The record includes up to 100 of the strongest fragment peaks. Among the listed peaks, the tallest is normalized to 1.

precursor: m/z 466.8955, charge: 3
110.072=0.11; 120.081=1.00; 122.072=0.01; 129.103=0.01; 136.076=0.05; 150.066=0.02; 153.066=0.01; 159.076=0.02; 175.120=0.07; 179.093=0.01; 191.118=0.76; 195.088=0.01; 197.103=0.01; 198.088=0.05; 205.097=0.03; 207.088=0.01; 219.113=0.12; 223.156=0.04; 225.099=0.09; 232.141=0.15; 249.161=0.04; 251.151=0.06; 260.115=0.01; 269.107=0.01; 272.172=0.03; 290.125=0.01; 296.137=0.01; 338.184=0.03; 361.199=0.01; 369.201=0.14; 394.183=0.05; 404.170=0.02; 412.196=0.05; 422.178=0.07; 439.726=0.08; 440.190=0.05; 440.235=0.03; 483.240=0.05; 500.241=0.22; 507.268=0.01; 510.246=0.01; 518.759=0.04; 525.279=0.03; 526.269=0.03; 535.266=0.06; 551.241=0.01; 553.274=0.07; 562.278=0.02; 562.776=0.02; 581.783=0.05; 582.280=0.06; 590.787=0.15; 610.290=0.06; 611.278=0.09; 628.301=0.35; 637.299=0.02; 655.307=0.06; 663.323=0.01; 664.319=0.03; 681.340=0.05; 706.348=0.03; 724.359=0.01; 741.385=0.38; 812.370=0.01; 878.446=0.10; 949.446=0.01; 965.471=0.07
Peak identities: 175.120 = y1 +R; 232.141 = y2 +G; 369.201 = y3 +H; 500.241 = y4 +M; 628.301 = y5 +Q; 741.385 = y6 +L; 878.446 = y7 +H; 439.726 = y7 2+; 965.471 = y8 +S; 483.240 = y8 2+; 518.759 = y9 2+ +A; 562.278 = y10 2+ +S; 590.787 = y11 2+ +G; 664.319 = y12 2+ +F; 219.113 = b2 +AF; 611.278 = y5-NH3; 724.359 = y6-NH3; 510.246 = y9-NH3 2+; 553.274 = y10-H2O 2+; 581.783 = y11-H2O 2+; 582.280 = y11-NH3 2+; 191.118 = a2; 159.076 = internal SA; 195.088 = internal HG; 197.103 = internal SH-CO; 205.097 = internal FG; 207.088 = internal SH-H2O; 223.156 = internal HL-CO; 225.099 = internal SH; 251.151 = internal HL; 269.107 = internal MH; 296.137 = internal ASH; 338.184 = internal SHL; 110.072 = imm H; 120.081 = imm F; 562.776 = y10 2+ isotope
Call: AFGSASHLQMHGR, probability 99%
Chemical formula: C59H91N21O17S
Theoretical neutral mass: 1397.6623 Da
Share of listed intensity explained: 83%
Protein match: Zinc finger protein 433 (ZNF433, Q8N7K0)
Protein's organism: Homo sapiens
Measured neutral mass: 1397.665 Da
Stretches of unproven order: none

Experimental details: The sample originates from Homo sapiens. Peptides were generated by digestion with trypsin. Which fragmentation method? HCD.